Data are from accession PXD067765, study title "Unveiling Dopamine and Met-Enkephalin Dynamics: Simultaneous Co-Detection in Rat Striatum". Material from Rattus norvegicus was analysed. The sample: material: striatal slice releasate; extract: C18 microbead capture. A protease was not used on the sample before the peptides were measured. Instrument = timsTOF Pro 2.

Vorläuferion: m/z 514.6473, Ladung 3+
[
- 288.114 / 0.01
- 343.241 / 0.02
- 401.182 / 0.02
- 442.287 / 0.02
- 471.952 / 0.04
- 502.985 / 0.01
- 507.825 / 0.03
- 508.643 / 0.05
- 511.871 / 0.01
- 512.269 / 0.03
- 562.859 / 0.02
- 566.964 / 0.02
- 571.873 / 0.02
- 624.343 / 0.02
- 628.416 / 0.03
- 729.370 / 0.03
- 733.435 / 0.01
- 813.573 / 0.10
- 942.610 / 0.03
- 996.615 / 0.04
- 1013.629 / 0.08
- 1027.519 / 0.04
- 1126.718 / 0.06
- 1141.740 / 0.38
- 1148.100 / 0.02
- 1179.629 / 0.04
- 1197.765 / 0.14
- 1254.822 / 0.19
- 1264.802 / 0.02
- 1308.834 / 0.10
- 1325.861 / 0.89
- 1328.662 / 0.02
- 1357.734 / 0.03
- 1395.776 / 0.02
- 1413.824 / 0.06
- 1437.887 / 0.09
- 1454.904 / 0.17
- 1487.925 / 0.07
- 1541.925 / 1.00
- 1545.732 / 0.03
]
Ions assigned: 288.114 [b(3)], 343.241 [y(5)²⁺], 508.643 [precursor-H2O³⁺], 512.269 [b(5)-NH3], 562.859 [y(9)-NH3²⁺], 729.370 [b(7)], 813.573 [y(6)], 942.610 [y(7)], 996.615 [y(8)-NH3], 1141.740 [y(9)], 1254.822 [y(10)], 1308.834 [y(11)-NH3], 1325.861 [y(11)], 1454.904 [y(12)], 1541.925 [precursor]
Leading candidate: SEALKAEKRRLIK
Confidence: 0.99
Elemental formula: C67H124N22O19
Intensity explained: 76%
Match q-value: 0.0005
Observed mass: 1540.920 Da
Order not fixed by the main ion series: K5-A6, R9-K13